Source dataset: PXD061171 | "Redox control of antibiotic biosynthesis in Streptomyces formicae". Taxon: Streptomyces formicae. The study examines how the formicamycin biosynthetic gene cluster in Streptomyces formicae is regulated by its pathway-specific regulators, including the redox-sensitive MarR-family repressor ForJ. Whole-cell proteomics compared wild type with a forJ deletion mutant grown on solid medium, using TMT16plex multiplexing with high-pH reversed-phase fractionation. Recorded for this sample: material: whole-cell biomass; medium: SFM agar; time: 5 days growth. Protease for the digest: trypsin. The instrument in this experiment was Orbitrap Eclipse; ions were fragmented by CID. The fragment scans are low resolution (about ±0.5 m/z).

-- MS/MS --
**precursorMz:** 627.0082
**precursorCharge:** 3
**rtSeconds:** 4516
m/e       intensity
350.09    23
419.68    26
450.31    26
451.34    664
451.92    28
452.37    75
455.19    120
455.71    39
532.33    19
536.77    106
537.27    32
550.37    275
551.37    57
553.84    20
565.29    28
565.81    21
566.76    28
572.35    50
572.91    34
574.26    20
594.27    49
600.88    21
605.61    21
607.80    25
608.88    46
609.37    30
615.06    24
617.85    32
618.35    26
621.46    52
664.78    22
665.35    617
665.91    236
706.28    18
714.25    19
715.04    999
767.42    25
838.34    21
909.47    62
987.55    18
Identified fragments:
mz,ion
451.34,y1
455.19,b6++
536.77,b7++
550.37,y2
551.37,y2 13C
594.27,b8++
665.35,b10++
715.04,b11++
767.42,b4
838.34,b5
909.47,b6
Peptide candidates:
#1 [+304.2071]-FDAEAAYDAAVK[+304.2071], probability 0.99
PTMs: a TMTpro tag on the N-terminus and a TMTpro tag on K12
Chemical formula: C73[13C]14H133N15[15N]4O26
Mass error: +0.4 ppm
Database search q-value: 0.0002
Precursor neutral mass: 1878.003 Da